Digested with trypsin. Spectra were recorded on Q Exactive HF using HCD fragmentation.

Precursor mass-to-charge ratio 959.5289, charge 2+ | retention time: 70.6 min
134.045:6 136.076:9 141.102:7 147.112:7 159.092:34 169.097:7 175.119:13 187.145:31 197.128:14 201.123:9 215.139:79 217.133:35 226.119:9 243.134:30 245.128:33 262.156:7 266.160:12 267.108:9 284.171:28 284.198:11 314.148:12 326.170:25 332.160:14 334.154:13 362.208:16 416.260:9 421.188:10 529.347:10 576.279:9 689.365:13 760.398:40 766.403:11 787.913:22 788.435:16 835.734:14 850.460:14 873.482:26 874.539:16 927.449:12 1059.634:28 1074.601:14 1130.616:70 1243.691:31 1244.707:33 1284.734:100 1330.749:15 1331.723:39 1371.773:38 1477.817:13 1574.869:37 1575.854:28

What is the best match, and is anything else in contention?
EITPFSLGSLIALYEHK
Est. probability: 0.90
Other possibilities: none in contention

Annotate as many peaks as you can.
y1 +K 147.112 | y2 +H 284.171 | y4 +YE 576.279 | y5 +L 689.365 | y6 +A 760.398 | y7 +I 873.482 | y10 +GSL 1130.616 | y11 +L 1243.691 | y12 +S 1330.749 | y13 +F 1477.817 | y14 +P 1574.869 | b2 +EI 243.134 | y2-H2O 266.160 | b3-H2O 326.170 | a2 215.139 | int PFS-H2O 314.148 | int PFS 332.160 | Y immonium 136.076

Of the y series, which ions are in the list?
y1, y2, y4, y5, y6, y7, y10, y11, y12, y13 and y14.